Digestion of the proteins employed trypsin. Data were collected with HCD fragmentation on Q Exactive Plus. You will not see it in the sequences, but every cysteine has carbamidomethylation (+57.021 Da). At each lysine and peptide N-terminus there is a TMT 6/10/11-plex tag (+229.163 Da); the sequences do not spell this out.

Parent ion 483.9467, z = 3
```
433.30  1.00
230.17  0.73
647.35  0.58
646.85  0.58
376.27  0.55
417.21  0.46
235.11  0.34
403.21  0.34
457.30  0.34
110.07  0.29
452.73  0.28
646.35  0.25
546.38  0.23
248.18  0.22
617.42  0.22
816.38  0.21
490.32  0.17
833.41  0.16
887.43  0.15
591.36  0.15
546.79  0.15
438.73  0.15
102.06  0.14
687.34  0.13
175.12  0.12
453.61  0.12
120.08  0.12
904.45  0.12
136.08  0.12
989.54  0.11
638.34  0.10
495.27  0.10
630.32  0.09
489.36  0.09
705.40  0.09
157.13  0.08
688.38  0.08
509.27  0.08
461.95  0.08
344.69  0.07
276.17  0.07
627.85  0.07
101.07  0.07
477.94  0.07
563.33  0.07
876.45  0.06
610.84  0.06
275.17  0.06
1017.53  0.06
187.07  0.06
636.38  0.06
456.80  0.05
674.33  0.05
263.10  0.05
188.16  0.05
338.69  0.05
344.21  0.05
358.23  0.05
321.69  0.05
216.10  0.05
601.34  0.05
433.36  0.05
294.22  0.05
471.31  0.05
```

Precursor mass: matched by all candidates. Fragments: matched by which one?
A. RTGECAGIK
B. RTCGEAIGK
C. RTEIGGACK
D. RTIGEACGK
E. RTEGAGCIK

Answer: B

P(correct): 99%
Ions assigned: 102.06 immonium E, 187.07 internal GE, 230.17 intact tag, 376.27 y(1), 417.21 b(5)²⁺, 433.30 y(2), 452.73 b(6)²⁺, 477.94 p-H2O³⁺, 509.27 b(7)²⁺, 546.38 y(3), 617.42 y(4), 630.32 b(3)-NH3, 647.35 b(3), 687.34 b(4)-NH3, 816.38 b(5)-NH3, 833.41 b(5), 876.45 a(6), 887.43 b(6)-NH3, 904.45 b(6), 989.54 a(7), 1017.53 b(7)